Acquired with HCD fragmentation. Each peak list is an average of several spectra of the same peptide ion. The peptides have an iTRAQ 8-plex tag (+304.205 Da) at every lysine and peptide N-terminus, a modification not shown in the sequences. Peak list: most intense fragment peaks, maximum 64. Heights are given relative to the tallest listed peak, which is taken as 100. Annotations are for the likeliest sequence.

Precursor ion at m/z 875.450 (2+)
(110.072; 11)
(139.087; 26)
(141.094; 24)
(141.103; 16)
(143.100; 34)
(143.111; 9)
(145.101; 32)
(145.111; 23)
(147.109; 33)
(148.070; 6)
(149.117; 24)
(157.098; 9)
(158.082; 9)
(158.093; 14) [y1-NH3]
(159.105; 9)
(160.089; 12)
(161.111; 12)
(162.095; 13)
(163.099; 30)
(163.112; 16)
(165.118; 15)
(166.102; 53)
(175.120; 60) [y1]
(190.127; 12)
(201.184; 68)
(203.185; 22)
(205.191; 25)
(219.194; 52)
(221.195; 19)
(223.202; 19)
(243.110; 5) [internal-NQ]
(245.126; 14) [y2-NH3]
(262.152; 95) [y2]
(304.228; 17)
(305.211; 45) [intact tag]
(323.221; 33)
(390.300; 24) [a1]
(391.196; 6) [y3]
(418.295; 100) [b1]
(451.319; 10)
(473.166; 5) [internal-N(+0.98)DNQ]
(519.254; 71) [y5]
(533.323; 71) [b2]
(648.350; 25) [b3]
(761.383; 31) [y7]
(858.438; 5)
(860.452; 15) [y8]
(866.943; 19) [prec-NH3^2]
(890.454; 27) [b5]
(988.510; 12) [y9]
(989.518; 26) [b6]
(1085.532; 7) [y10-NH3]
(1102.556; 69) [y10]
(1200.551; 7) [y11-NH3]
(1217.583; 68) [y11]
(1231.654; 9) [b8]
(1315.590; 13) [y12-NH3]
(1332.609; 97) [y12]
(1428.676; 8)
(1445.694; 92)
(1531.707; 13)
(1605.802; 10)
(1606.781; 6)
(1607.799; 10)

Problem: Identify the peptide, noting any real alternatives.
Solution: IN(+0.98)DNQVIEGAESR - 99%